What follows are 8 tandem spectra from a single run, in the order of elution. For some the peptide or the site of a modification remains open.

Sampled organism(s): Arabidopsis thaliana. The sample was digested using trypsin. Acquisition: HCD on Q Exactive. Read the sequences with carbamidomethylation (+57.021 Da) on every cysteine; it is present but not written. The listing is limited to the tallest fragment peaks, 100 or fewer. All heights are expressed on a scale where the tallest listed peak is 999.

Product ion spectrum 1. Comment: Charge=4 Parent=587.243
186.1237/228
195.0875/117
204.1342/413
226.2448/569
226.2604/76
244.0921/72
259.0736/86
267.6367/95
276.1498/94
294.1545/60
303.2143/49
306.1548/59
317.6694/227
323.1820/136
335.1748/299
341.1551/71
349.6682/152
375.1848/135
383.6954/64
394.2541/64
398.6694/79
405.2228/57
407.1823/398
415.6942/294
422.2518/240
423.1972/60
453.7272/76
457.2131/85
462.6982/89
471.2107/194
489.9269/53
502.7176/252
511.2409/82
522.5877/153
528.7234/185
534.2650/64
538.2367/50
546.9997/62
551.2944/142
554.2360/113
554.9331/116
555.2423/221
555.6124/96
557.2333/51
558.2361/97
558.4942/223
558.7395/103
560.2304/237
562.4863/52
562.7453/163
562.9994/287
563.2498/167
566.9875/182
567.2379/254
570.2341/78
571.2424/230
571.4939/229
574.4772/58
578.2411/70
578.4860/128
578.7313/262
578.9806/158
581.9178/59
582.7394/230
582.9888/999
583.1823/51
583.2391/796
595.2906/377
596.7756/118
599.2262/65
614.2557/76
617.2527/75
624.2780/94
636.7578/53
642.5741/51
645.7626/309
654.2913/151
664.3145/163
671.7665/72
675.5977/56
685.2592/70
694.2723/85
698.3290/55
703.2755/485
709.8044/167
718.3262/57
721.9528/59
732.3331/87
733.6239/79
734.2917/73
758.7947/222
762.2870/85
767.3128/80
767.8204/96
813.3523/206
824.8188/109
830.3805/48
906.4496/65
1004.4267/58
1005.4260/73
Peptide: KGHVEM[Oxidation]DQDGNN[Deamidated]GGKS[Phospho]PYMGK
Estimated confidence: fairly high, 90%
Mods: oxidation on M6, deamidation on N12 and phosphorylation on S16 | Bond coverage: 15 of 20
Marked peaks: 582.9888 is parent-NH3 4+, 583.2391 is parent-NH3 4+ iso1, 703.2755 is y13 2+, 204.1342 is y2, 407.1823 is b7 2+, 595.2906 is y5, 645.7626 is y12 2+, 335.1748 is y3, 562.9994 is parent-H3PO4 4+ iso1, 502.7176 is y9 2+, 422.2518 is b4, 560.2304 is y10 2+, 571.2424 is parent-CH4SO 4+, 582.7394 is parent-H2O 4+, 571.4939 is parent-CH4SO 4+ iso1, 186.1237 is b2, 758.7947 is y14-NH3 2+, 813.3523 is b7, 471.2107 is b8 2+, 528.7234 is b9 2+, 563.2498 is parent-H3PO4 4+ iso2, 562.7453 is parent-H3PO4 4+, 664.3145 is y6-H3PO4, 349.6682 is b6 2+, 654.2913 is y13-H3PO4 2+, 551.2944 is b5, 323.1820 is b3, 596.7756 is y12-H3PO4 2+, 195.0875 is GH internal, 824.8188 is y15 2+, 767.8204 is y14 2+ iso1, 267.6367 is b5-NH3 2+, 276.1498 is b5 2+, 462.6982 is b8-NH3 2+, 694.2723 is y13-H2O 2+, 762.2870 is y6, 511.2409 is y10-H3PO4 2+, 767.3128 is y14 2+, 398.6694 is b7-NH3 2+, 614.2557 is b11 2+, 453.7272 is y9-H3PO4 2+, 617.2527 is y11 2+, 1005.4260 is y9 iso1, 244.0921 is DQ internal, 671.7665 is b12 2+, 341.1551 is b6-NH3 2+, 599.2262 is y16 3+, 906.4496 is y9-H3PO4, 534.2650 is b5-NH3, 394.2541 is a4, 423.1972 is GHVE internal, 294.1545 is GHV internal, 306.1548 is b3-NH3, 1004.4267 is y9, 405.2228 is b4-NH3, 698.3290 is b6, 636.7578 is y12-H2O 2+, 557.2333 is b10 2+

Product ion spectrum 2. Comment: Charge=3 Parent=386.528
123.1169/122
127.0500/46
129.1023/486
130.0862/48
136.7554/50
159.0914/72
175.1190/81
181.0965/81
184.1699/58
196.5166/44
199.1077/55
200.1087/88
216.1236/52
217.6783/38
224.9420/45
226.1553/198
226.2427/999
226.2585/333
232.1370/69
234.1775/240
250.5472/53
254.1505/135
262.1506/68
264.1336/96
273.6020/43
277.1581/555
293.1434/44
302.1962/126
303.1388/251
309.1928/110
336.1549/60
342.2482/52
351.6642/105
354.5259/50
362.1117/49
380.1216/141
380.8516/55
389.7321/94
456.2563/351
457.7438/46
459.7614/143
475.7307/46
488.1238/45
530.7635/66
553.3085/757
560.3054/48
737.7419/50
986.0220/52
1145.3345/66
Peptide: PTT[Phospho]PKPPSPR
Estimated confidence: fairly high, 85%
Competing matches: PT[Phospho]TPKPPSPR [very low, 15%]
Mods: phosphorylation on T3 | Bond coverage: 6 of 9
Marked peaks for the first candidate: 553.3085 is y5, 277.1581 is y5 2+, 456.2563 is y4, 303.1388 is b5 2+, 380.1216 is b3, 254.1505 is b5-H3PO4 2+, 351.6642 is b6 2+, 389.7321 is y7 2+, 181.0965 is b2-H2O, 175.1190 is y1, 530.7635 is y9 2+, 199.1077 is b2, 380.8516 is parent-NH3 3+, 362.1117 is b3-H2O

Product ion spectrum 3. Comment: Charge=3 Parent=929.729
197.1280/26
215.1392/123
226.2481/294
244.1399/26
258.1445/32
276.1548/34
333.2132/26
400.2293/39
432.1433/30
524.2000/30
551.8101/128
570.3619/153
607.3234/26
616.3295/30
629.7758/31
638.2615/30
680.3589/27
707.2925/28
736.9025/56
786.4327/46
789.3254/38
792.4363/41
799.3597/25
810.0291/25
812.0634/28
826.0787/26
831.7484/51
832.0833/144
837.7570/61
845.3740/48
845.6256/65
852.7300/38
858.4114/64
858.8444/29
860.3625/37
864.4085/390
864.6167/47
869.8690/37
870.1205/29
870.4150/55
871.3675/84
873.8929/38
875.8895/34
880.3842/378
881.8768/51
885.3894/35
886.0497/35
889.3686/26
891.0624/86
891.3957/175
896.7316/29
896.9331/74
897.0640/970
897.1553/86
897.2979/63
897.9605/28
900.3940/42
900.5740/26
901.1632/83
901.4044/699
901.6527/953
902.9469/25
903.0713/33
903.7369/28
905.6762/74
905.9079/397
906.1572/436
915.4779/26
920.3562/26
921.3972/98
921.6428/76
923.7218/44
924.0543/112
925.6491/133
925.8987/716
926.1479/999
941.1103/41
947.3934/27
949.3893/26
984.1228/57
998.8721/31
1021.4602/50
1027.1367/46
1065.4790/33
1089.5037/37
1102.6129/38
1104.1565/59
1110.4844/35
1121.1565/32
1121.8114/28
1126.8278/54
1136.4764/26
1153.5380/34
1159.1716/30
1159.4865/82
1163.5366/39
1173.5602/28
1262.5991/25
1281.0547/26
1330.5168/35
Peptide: SRS[Phospho]NLS[Phospho]NNS[Phospho]DIQEPGRPPAGHSVK
Estimated confidence: low, 45%
Competing matches: S[Phospho]RSNLS[Phospho]NNS[Phospho]DIQEPGRPPAGHSVK [very low, 35%]; S[Phospho]RS[Phospho]NLSNNS[Phospho]DIQEPGRPPAGHSVK [very low, 5%]
Marked peaks for the first candidate: 897.0640 is parent-H3PO4 3+, 551.8101 is y11 2+, 924.0543 is parent-NH3 3+, 736.9025 is y14 2+, 923.7218 is parent-H2O 3+, 792.4363 is y8, 1102.6129 is y11, 638.2615 is b5, 616.3295 is y12 2+, 707.2925 is b6-H3PO4, 680.3589 is y13 2+, 949.3893 is b16-H3PO4 2+, 244.1399 is b2, 607.3234 is y12-H2O 2+, 333.2132 is y3

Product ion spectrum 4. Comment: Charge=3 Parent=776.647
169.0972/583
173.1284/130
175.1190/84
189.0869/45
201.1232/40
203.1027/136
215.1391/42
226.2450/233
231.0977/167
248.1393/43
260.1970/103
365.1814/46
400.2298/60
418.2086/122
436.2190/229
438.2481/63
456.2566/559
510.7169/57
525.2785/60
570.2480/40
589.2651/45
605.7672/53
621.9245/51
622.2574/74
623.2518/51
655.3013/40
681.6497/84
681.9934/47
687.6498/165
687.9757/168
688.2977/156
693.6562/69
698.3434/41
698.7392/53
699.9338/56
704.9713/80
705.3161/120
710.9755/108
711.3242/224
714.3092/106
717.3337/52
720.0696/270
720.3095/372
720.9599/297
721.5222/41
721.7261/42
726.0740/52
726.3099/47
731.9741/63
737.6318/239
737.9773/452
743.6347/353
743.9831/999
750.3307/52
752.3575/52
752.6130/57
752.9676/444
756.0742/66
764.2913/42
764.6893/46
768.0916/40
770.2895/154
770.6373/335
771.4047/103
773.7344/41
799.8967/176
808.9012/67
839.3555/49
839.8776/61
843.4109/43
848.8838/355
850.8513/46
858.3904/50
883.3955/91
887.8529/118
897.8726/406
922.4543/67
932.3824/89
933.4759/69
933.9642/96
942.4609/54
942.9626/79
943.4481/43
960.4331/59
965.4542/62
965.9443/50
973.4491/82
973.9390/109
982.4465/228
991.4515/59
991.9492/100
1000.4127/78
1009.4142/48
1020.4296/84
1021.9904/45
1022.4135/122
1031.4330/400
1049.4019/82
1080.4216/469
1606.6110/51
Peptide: APPTS[Phospho]PPQERS[Phospho]PYHS[Phospho]PPSR
Estimated confidence: fairly high, 90%
Mods: phosphorylation on S5, phosphorylation on S11 and phosphorylation on S15 | Bond coverage: 7 of 18
Marked peaks: 743.9831 is parent-H3PO4 3+, 169.0972 is b2, 456.2566 is y4, 1080.4216 is y17 2+, 752.9676 is y18 3+, 897.8726 is y14 2+, 1031.4330 is y17-H3PO4 2+, 848.8838 is y14-H3PO4 2+, 770.6373 is parent-H2O 3+, 436.2190 is b5-H3PO4, 887.8529 is b15-H3PO4 2+, 932.3824 is y15-H3PO4 2+, 175.1190 is y1, 1020.4296 is y8, 922.4543 is y8-H3PO4, 438.2481 is y4-H2O, 525.2785 is y5-H3PO4, 510.7169 is y8 2+, 605.7672 is b11-H3PO4 2+, 623.2518 is y5, 248.1393 is b3-H2O

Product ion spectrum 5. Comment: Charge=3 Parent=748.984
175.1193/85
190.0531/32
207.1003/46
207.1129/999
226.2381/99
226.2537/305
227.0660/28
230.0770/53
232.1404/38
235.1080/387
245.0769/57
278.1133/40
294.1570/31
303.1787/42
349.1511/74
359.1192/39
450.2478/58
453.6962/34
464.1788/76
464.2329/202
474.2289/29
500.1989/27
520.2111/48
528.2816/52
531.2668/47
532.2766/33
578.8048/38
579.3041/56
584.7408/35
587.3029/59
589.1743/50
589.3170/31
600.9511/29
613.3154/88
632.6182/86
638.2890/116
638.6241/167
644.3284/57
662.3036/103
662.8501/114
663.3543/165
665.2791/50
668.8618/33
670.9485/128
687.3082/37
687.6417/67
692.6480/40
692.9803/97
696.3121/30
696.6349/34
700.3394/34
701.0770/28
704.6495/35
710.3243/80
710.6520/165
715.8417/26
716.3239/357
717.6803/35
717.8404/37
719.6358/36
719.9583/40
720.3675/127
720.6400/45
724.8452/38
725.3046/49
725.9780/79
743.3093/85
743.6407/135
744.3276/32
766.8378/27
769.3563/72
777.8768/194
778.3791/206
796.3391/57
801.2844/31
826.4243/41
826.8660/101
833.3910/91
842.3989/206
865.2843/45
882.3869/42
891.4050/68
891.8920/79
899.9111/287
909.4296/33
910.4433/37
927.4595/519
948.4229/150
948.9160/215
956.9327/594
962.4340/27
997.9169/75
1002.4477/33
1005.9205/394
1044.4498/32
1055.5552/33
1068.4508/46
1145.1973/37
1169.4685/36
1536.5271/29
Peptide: AYNDEDDVS[Phospho]TKPWGHFAGR
Estimated confidence: high, 98%
Mods: phosphorylation on S9 | Bond coverage: 16 of 18 | Termini: one end was not made by the enzyme
Marked peaks: 207.1129 is a2, 956.9327 is y17-H3PO4 2+, 927.4595 is y8, 1005.9205 is y17 2+, 235.1080 is b2, 716.3239 is parent-H3PO4 3+, 899.9111 is y16-H3PO4 2+, 842.3989 is y15-H3PO4 2+, 778.3791 is y14-H3PO4 2+ iso1, 464.2329 is y8 2+, 777.8768 is y14-H3PO4 2+, 663.3543 is y12-H3PO4 2+ iso1, 743.6407 is parent-NH3 3+ iso1, 670.9485 is y17 3+, 720.3675 is y13-H3PO4 2+, 662.8501 is y12-H3PO4 2+, 662.3036 is y11 2+, 826.8660 is y14 2+, 613.3154 is y11-H3PO4 2+, 743.3093 is parent-NH3 3+, 175.1193 is y1, 464.1788 is b4, 349.1511 is b3, 769.3563 is y13 2+, 587.3029 is y5, 450.2478 is y4, 644.3284 is y6, 245.0769 is DE internal, 230.0770 is ND internal, 528.2816 is y9 2+, 725.3046 is y18 3+, 882.3869 is y15-H2O 2+, 303.1787 is y3, 278.1133 is YN internal, 359.1192 is NDE internal, 578.8048 is y10 2+, 232.1404 is y2, 1055.5552 is y9, 294.1570 is y5 2+, 227.0660 is DE-H2O internal

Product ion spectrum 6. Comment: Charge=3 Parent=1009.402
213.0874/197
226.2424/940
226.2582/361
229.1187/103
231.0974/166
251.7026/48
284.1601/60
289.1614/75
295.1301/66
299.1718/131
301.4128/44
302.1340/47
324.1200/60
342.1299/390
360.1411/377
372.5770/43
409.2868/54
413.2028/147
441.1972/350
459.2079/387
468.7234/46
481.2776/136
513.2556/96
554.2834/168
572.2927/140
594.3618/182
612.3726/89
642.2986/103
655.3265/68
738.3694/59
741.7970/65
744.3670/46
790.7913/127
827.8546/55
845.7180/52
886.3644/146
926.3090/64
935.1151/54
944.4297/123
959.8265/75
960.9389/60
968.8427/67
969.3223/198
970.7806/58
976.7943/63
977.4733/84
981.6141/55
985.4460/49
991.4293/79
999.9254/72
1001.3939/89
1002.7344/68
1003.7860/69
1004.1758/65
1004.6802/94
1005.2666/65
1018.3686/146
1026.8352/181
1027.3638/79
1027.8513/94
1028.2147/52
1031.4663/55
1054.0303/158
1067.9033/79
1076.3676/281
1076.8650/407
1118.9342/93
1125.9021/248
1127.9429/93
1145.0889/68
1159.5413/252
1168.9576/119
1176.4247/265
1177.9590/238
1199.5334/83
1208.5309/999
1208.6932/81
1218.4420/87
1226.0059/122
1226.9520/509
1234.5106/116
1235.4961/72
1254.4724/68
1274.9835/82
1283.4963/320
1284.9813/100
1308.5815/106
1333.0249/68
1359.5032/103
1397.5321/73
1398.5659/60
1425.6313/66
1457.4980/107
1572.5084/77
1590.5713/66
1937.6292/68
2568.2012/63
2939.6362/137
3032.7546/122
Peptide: ETEVITTVVDSYDDSSS[Phospho]DDEDESHNR at M+2
Estimated confidence: low, 45%
Competing matches: ETEVITTVVDSYDDSS[Phospho]SDDEDESHNR at M+2 [very low, 35%]; ETEVITTVVDSYDDS[Phospho]SSDDEDESHNR at M+2 [very low, 15%]
Marked peaks for the first candidate: 1226.9520 is y21 2+, 1076.8650 is y18 2+ iso1, 342.1299 is b3-H2O, 459.2079 is b4, 360.1411 is b3, 441.1972 is b4-H2O, 1283.4963 is y22 2+, 1076.3676 is y18 2+, 1176.4247 is y20 2+, 1125.9021 is y19 2+, 1177.9590 is y21-H3PO4 2+, 969.3223 is y16 2+, 213.0874 is b2-H2O, 1026.8352 is y17 2+, 554.2834 is b5-H2O, 231.0974 is b2, 886.3644 is y7, 572.2927 is b5, 1234.5106 is y22-H3PO4 2+, 1457.4980 is y12, 229.1187 is EV internal, 1359.5032 is y12-H3PO4, 642.2986 is y5, 513.2556 is y4, 1001.3939 is y8, 1218.4420 is y21-NH3 2+, 1274.9835 is y22-NH3 2+, 1572.5084 is y13, 289.1614 is y2, 1397.5321 is y24 2+, 655.3265 is b6-H2O, 1333.0249 is y23 2+, 1002.7344 is parent-H2O 3+, 1937.6292 is y16, 302.1340 is VDS internal

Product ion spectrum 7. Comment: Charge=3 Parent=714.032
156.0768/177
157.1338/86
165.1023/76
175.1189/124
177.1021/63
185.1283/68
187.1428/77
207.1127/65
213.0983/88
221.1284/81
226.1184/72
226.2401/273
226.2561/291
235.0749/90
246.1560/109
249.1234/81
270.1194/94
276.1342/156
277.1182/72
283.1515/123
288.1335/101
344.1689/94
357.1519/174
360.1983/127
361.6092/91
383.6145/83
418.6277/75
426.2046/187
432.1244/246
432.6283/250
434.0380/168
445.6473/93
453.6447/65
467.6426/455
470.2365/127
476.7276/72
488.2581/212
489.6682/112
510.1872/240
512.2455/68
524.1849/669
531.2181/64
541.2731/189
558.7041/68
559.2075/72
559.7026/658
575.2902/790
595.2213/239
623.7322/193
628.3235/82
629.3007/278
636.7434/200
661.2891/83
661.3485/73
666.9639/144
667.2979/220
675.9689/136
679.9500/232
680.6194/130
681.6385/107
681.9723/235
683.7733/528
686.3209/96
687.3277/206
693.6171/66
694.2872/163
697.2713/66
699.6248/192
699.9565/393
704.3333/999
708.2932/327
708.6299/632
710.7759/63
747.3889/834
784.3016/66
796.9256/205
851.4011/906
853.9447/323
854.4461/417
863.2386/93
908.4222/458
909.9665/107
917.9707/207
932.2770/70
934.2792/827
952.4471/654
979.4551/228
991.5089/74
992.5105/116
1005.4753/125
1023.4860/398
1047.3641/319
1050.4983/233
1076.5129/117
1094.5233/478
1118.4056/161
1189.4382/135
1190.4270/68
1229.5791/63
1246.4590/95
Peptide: ASFQNVGLDRPSDLVALSGGH
Estimated confidence: high, 99%
Mods: none | Bond coverage: 12 of 20 | Termini: one end was not made by the enzyme
Marked peaks: 704.3333 is b7, 747.3889 is y15 2+, 854.4461 is y17 2+ iso1, 853.9447 is y17 2+, 629.3007 is b6-H2O, 917.9707 is y18 2+, 796.9256 is y16 2+, 541.2731 is y6, 156.0768 is y1, 357.1519 is y4, 470.2365 is y5, 288.1335 is b3-H2O, 686.3209 is b7-H2O, 270.1194 is y3, 213.0983 is y2, 991.5089 is y19 2+, 531.2181 is b5-NH3

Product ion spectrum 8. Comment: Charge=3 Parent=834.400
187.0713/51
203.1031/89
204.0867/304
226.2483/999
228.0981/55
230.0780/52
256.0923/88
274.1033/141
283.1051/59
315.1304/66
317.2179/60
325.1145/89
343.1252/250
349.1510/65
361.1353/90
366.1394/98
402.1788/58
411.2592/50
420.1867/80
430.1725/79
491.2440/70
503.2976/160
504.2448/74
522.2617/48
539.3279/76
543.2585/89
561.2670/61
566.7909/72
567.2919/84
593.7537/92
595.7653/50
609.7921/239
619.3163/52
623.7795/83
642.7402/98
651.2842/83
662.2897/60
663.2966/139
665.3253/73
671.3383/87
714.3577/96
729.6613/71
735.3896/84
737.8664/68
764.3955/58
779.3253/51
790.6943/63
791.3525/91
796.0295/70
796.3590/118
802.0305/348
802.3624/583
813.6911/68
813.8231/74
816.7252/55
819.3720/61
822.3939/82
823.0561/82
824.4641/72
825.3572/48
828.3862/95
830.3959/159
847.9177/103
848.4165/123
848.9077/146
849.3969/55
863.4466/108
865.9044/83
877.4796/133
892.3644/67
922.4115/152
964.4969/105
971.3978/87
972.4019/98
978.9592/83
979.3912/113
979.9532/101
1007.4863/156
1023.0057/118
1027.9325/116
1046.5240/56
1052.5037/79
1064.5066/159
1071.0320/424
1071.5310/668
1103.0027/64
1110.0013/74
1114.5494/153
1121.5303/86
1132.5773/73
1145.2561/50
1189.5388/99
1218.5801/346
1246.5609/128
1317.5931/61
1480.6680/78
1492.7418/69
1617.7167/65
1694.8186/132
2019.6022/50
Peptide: DGTSPSLLIHYAGPLSNN[Deamidated]GDSQEK
Estimated confidence: fairly high, 90%
Competing matches: DGTSPSLLIHYAGPLSN[Deamidated]NGDSQEK [very low, 10%]
Mods: deamidation on N18 | Bond coverage: 12 of 23
Marked peaks for the first candidate: 1071.5310 is y20 2+ iso1, 1071.0320 is y20 2+, 343.1252 is b4-H2O, 1114.5494 is y21 2+, 274.1033 is b3, 663.2966 is y6, 1246.5609 is y12, 979.3912 is y9, 1189.5388 is y11, 828.3862 is parent-H2O 3+, 361.1353 is b4, 256.0923 is b3-H2O, 623.7795 is y12 2+, 865.9044 is y16 2+, 1480.6680 is y14, 491.2440 is y4, 892.3644 is y8, 1617.7167 is y15, 1317.5931 is y13, 619.3163 is b12-H2O 2+